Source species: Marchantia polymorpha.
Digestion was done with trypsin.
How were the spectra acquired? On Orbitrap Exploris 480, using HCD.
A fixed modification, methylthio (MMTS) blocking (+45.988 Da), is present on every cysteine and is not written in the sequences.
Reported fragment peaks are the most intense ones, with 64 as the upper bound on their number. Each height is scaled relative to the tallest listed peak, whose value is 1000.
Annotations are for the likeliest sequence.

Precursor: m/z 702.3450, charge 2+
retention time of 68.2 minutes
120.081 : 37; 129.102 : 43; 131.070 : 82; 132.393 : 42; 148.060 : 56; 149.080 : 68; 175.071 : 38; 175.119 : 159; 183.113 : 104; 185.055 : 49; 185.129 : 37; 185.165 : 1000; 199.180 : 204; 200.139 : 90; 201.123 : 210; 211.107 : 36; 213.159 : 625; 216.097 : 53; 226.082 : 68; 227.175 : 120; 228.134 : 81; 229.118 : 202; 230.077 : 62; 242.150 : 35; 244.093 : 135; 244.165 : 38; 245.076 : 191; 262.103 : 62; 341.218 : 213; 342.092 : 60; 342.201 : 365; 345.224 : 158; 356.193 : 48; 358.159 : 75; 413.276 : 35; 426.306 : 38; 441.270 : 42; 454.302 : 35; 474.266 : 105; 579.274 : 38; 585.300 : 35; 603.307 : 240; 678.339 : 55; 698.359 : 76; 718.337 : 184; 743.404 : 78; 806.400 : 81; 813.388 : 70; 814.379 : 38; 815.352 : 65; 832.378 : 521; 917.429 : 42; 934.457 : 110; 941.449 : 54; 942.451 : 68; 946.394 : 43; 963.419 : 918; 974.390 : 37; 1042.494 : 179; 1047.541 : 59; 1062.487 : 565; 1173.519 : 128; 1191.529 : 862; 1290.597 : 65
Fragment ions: 175.12 -> y1+, 345.22 -> y3+, 474.27 -> y4+, 603.31 -> y5+, 718.34 -> y6+, 832.38 -> y7+, 963.42 -> y8+, 1062.49 -> y9+, 1191.53 -> y10+, 1290.60 -> y11+, 213.16 -> b2+, 342.20 -> b3+, 441.27 -> b4+, 585.30 -> y5-H2O+, 815.35 -> y7-NH3+, 946.39 -> y8-NH3+, 1173.52 -> y10-H2O+, 185.17 -> a2+, 413.28 -> a4+, 201.12 -> int. VE-CO, 211.11 -> int. VE-H2O, 229.12 -> int. VE, 230.08 -> int. ND, 245.08 -> int. DE
Assignment: LVEVMNDEEGLR
Probability: 99%
Modified residues: none
Formula: C58H98N16O22S
Calculated monoisotopic mass: 1402.6762 Da
Precursor error: -0.6 ppm
Intensity explained: 70%
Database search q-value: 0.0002
Termini: one end was not made by the enzyme